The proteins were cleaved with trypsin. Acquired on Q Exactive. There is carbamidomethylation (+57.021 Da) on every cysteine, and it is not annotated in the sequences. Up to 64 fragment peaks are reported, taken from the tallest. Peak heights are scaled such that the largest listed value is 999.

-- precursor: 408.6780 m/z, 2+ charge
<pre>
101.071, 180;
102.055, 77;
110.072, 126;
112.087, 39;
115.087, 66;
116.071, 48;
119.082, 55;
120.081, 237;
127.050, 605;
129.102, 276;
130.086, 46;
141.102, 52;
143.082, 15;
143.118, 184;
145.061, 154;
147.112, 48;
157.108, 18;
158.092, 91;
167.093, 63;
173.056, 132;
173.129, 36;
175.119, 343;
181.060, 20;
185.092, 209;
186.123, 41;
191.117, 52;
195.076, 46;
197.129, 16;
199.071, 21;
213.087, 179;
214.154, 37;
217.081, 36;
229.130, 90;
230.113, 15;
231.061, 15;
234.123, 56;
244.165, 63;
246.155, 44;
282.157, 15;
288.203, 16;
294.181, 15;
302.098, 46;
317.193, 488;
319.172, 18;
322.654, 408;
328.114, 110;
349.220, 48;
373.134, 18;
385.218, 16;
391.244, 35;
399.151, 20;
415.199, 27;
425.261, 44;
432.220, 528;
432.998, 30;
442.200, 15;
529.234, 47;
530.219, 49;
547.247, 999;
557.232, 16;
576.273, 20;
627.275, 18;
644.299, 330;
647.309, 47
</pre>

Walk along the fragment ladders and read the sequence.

Neutral precursor mass: 815.341 Da, from m/z 408.6780 at charge 2+.

y-ion series, C-terminus onward, starting at 19.018 (water plus a proton):
y1 175.119: +156.101 = R
y2 246.155: +71.036 = A
y3 317.193: +71.038 = A
y4 432.220: +115.027 = D
y5 547.247: +115.027 = D
y6 644.299: +97.052 = P
End of the y ladder to MH+: 172.05 = a mass that would fit D + G

Together the steps give {172.05}PDDAAR, with each open stretch written as its mass.

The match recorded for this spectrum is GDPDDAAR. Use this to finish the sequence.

172.05 Da is GD, whose residues add up to 172.048.
Total: 815.341 Da calculated, 815.341 Da from the precursor.

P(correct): 99%
Explained peaks: 112.087 -> immonium R-NH3, 115.087 -> int AA-CO, 143.082 -> int AA, 145.061 -> a2, 157.108 -> y1-H2O, 158.092 -> y1-NH3, 173.056 -> b2, 175.119 -> y1, 185.092 -> int DP-CO, 213.087 -> int DP, 229.130 -> y2-NH3, 231.061 -> int DD, 246.155 -> y2, 302.098 -> int DDA, 317.193 -> y3, 322.654 -> y6(2+), 328.114 -> int DPD, 373.134 -> int DDAA, 399.151 -> int PDDA, 432.220 -> y4, 529.234 -> y5-H2O, 530.219 -> y5-NH3, 547.247 -> y5, 627.275 -> y6-NH3, 644.299 -> y6